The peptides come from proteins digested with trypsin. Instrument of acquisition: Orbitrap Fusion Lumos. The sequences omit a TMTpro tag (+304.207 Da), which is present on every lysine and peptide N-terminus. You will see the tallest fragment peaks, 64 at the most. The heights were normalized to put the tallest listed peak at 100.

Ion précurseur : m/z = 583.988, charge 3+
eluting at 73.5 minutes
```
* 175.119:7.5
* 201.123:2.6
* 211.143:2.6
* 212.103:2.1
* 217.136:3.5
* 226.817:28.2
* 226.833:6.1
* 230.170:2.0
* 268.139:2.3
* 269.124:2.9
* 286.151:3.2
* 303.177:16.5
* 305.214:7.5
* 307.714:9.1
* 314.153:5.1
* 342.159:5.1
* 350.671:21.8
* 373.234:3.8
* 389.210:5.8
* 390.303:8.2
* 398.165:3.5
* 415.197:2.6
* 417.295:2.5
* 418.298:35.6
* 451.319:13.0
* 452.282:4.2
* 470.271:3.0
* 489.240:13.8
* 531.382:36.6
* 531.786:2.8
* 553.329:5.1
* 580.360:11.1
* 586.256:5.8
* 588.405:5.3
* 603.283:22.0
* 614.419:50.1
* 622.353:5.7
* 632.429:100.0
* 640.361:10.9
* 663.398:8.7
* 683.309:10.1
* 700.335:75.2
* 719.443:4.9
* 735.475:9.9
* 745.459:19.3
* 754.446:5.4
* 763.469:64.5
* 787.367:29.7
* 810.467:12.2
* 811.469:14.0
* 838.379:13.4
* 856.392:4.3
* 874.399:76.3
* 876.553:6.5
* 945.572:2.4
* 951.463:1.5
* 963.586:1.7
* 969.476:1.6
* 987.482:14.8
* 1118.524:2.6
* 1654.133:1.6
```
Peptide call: LITMISSPNGEQR
Reliability: possible
Close rivals: LITMLSSPNGEQR, unlikely
Leucine and isoleucine cannot be told apart here.
Neutral mass: 1748.942 Da
Fragment ions for the first candidate: 175.12 y1, 303.18 y2, 489.24 y4, 603.28 y5, 700.34 y6, 350.67 y6²⁺, 787.37 y7, 874.40 y8, 987.48 y9, 1118.52 y10, 418.30 b1, 531.38 b2, 632.43 b3, 763.47 b4, 876.55 b5, 963.59 b6, 286.15 y2-NH3, 415.20 y3-NH3, 586.26 y5-NH3, 683.31 y6-NH3, 342.16 y6-NH3²⁺, 856.39 y8-H2O, 969.48 y9-H2O, 614.42 b3-H2O, 745.46 b4-H2O, 945.57 b6-H2O, 390.30 a1, 735.48 a4, 201.12 internal IS, 212.10 internal PN, 269.12 internal PNG, 398.17 internal PNGE, 305.21 whole tag